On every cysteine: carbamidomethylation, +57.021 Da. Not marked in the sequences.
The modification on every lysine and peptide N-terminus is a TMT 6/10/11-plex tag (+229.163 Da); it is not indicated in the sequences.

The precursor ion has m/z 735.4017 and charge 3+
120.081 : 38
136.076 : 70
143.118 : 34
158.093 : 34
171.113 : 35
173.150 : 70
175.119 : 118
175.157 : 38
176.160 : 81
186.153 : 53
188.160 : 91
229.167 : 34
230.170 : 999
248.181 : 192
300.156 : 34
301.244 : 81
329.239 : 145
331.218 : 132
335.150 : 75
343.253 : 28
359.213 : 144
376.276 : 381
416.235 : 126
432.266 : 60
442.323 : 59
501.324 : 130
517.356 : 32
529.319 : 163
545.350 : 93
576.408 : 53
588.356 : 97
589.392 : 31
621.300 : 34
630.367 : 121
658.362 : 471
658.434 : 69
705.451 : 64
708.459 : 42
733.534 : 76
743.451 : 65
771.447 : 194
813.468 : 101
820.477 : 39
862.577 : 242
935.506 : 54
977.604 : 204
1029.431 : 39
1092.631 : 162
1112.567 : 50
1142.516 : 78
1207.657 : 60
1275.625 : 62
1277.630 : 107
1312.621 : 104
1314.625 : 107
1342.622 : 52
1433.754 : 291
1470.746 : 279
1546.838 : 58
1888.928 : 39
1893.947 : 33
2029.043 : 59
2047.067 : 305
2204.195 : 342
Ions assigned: 376.276 = y1 +K | 733.534 = y2 +K | 862.577 = y3 +E | 977.604 = y4 +D | 1092.631 = y5 +D | 1207.657 = y6 +D | 1433.754 = y8 +PE | 1546.838 = y9 +L | 359.213 = b1 +E | 416.235 = b2 +G | 529.319 = b3 +L | 658.362 = b4 +E | 771.447 = b5 +L | 1112.567 = b8 +PED | 1342.622 = b10 +DD | 331.218 = a1 | 501.324 = a3 | 630.367 = a4 | 743.451 = a5 | 1314.625 = a10 | 2204.195 = precursor | 300.156 = GLE internal | 230.170 = tag ion
Putative peptide: EGLELPEDDDEKK (secure, 99%)
Molecular formula: C87[13C]12H161N18[15N]3O34 | Theoretical neutral mass: 2203.1828 Da | Error: +0.2 ppm | Matched intensity: 59% | Measured neutral mass: 2203.183 Da | Order not shown by the fragments: P6-E7

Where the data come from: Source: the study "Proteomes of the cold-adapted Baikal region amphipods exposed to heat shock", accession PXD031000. Recorded for this sample: organism: Eulimnogammarus verrucosus; material: whole body; mixed conditions: heat shock (24.6 °C, 24 h), control 6 °C before and after exposition, pooled reference. Proteins were proteolysed with trypsin. The experiment used Q Exactive as its mass spectrometer. Charge deconvolution was applied to those fragments whose charge was readable.